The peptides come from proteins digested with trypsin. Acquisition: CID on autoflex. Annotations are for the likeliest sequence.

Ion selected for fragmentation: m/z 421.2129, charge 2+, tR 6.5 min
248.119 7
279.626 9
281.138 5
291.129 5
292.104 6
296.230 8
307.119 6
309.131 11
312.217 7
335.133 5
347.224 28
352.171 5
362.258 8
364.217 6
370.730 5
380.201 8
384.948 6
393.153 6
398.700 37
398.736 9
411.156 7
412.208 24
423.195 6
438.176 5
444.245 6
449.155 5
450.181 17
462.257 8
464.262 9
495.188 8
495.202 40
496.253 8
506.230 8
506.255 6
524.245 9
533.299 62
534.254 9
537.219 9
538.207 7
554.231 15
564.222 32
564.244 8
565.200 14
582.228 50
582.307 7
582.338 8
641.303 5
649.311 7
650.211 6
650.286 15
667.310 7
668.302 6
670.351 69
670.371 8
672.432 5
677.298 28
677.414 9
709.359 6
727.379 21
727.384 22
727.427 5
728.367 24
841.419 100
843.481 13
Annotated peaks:
841.419: precursor
670.351: y6
533.299: y5
582.228: b6
564.222: b6-H2O
677.298: b7-H2O
347.224: y3
412.208: precursor-H2O++
727.379: y7
554.231: a6
309.131: b3
495.188: b5
462.257: y4
709.359: y7-H2O
444.245: y4-H2O
281.138: a3
Likeliest peptide: (cam)-GGHADSLK
Confidence: moderate, 75%
Next best: GGH(cam)ADSLK - very weak, 10%
Too few site-determining ions to place the modification firmly.